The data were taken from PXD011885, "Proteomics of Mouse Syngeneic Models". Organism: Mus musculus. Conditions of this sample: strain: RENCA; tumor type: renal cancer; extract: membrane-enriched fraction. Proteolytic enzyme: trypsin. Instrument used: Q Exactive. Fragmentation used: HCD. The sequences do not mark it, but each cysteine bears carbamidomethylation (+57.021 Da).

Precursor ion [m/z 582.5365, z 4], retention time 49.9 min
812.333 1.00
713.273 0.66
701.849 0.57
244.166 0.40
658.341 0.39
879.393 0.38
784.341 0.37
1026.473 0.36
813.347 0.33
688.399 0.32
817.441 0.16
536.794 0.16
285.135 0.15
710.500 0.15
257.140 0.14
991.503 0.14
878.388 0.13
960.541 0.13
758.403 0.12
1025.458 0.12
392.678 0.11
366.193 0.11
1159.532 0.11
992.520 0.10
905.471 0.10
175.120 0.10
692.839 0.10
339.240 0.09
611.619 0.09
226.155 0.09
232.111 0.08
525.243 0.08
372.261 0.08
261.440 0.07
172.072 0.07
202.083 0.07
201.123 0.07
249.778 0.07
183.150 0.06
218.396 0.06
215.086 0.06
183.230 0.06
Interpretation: CVSHDGGVLSNESCDPLKKPK (fairly high)
PTMs: only the fixed ones
Calculated mass: 2326.1046 Da
Mass error: +5.3 ppm
Matched intensity: 55%
Bonds covered: 8 of 20
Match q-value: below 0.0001
Protein match: A disintegrin and metalloproteinase with thrombospondin motifs 1 (Adamts1, P97857)
Position in protein: 936-956
Taxon: Mus musculus
Measured neutral mass: 2326.117 Da
Fragment ions:
812.333 b8
713.273 b7
701.849 y12++
244.166 y2
658.341 y11++
784.341 a8
536.794 y9++
710.500 y6
758.403 y13++
692.839 y12-H2O++
339.240 PLK internal
226.155 y2-H2O
232.111 a2
372.261 y3
202.083 SN internal
201.123 LS internal